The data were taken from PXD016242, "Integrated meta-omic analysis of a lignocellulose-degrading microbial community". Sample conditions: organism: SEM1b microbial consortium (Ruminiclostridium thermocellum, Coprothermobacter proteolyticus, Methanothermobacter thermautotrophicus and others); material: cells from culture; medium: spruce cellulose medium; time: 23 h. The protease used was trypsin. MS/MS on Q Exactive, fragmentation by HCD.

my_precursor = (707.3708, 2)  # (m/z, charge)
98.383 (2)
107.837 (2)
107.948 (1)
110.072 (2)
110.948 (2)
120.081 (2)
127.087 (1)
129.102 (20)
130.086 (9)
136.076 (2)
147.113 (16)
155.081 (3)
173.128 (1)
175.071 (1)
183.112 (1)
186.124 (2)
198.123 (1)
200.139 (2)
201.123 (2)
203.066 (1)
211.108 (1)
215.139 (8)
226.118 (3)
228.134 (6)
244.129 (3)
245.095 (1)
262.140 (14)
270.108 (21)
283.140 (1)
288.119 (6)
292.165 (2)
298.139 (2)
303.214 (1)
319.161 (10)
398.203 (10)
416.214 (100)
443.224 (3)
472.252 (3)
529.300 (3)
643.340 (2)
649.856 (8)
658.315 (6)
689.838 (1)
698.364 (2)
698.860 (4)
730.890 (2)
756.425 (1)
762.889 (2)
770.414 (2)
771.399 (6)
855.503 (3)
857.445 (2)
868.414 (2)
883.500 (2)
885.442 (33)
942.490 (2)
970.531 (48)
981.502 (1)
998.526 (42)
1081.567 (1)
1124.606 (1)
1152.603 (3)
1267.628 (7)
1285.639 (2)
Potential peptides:
1. DSLRGEINIPGDK | 99%
Modified residues: none
Error: +0.8 ppm
Backbone bonds with an ion: 10 of 12
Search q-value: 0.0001
Protein: 3-phosphoshikimate 1-carboxyvinyltransferase (aroA, A3DGD9)
Residues: 7-19
Protein's organism: Acetivibrio thermocellus
Explained peaks: 127.09 is int. PG-28, 129.10 is y1-18, 130.09 is y1-17, 147.11 is y1, 155.08 is int. PG, 173.13 is int. SL-28, 175.07 is a2, 183.11 is int. SL-18, 200.14 is int. IN-28, 201.12 is int. SL, 203.07 is b2, 228.13 is int. IN, 244.13 is y2-18, 262.14 is y2, 270.11 is int. PGD, 298.14 is b3-18, 319.16 is y3, 398.20 is y4-18, 416.21 is y4, 443.22 is b8^2+, 472.25 is b4, 529.30 is y5, 643.34 is y6, 649.86 is y12^2+, 658.32 is b6, 698.36 is parent-18^2+, 698.86 is parent-17^2+, 756.43 is y7, 771.40 is b7, 857.45 is a8, 868.41 is b8-17, 885.44 is b8, 942.49 is y9, 970.53 is a9, 981.50 is b9-17, 998.53 is b9, 1081.57 is y10-17, 1124.61 is a11, 1152.60 is b11, 1267.63 is b12